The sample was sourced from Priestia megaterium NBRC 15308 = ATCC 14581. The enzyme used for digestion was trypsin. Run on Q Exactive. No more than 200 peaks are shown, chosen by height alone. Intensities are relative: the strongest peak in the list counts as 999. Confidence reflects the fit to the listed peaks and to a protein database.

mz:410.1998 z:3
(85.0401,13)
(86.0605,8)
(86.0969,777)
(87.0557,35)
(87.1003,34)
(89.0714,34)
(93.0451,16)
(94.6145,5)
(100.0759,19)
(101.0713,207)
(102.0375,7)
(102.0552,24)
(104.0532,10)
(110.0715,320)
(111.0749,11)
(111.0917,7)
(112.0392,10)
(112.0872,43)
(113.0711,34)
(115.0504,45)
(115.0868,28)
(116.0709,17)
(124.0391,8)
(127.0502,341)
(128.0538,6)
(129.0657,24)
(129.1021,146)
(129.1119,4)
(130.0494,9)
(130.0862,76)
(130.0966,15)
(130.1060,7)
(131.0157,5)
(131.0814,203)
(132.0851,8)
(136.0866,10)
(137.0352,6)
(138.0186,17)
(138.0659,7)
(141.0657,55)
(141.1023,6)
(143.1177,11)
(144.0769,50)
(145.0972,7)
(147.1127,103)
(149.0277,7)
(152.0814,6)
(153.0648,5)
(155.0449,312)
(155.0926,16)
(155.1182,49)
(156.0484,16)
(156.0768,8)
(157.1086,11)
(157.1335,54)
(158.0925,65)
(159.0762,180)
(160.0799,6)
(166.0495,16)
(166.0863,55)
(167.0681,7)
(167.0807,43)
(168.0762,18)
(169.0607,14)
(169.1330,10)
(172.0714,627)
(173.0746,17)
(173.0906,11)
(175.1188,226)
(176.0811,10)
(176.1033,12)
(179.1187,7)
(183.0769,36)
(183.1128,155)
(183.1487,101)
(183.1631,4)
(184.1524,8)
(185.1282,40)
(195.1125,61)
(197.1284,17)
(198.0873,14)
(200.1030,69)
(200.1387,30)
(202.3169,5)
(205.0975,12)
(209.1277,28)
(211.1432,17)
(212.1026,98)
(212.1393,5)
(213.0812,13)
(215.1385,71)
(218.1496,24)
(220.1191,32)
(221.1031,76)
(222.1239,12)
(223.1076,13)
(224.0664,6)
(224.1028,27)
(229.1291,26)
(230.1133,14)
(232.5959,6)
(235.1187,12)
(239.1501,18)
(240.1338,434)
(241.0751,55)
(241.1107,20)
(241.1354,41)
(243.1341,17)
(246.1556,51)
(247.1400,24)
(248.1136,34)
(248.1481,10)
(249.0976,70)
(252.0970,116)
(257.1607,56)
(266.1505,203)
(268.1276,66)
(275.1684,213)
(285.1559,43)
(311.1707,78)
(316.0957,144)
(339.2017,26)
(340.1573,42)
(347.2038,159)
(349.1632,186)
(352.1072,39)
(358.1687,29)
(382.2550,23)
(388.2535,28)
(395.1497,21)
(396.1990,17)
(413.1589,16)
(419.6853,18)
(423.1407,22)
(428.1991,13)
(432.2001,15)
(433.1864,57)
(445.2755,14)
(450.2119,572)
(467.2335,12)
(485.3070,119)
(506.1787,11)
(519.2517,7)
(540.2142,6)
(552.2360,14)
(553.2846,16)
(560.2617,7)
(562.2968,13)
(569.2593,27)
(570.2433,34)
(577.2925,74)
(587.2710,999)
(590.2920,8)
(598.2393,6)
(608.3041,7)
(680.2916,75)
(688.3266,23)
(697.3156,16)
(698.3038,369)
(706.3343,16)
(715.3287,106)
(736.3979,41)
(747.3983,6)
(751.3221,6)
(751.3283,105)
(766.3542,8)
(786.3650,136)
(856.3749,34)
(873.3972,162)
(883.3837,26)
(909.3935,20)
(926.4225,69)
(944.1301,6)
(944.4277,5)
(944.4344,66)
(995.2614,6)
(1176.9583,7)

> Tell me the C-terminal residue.
R (arginine).

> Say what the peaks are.
175.12 → y1+
347.20 → y3+
450.21 → y4+
587.27 → y5+
715.33 → y6+
358.17 → y6++
786.37 → y7+
873.40 → y8+
944.43 → y9+
172.07 → b2+
285.16 → b3+
157.11 → y1-H2O+
158.09 → y1-NH3+
432.20 → y4-H2O+
433.19 → y4-NH3+
569.26 → y5-H2O+
570.24 → y5-NH3+
697.32 → y6-H2O+
698.30 → y6-NH3+
349.16 → y6-H2O++
856.37 → y8-NH3+
428.20 → y8-H2O++
926.42 → y9-H2O+
155.04 → b2-NH3+
268.13 → b3-NH3+
144.08 → a2+
257.16 → a3+
131.08 → int. AS-CO
141.07 → int. AS-H2O
145.10 → int. AT-CO
157.13 → int. IA-CO
159.08 → int. AS
173.09 → int. AT
185.13 → int. IA
200.10 → int. AQ
212.10 → int. ASA-H2O
213.08 → int. HC-CO
230.11 → int. ASA
241.08 → int. HC
413.16 → int. HCAT
86.10 → immonium L/I
87.06 → immonium N
101.07 → immonium Q
110.07 → immonium H
112.09 → immonium R-NH3
129.11 → immonium R
87.10 → immonium L/I isotope
111.07 → immonium H isotope
132.09 → int. AS-CO isotope
156.05 → b2-NH3+ isotope
160.08 → int. AS isotope
173.07 → b2+ isotope

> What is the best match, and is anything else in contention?
GNIASAQHCATR
Conf.: 95%
Competing matches: -

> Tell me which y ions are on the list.
y1, y3, y4, y5, y6, y7, y8 and y9.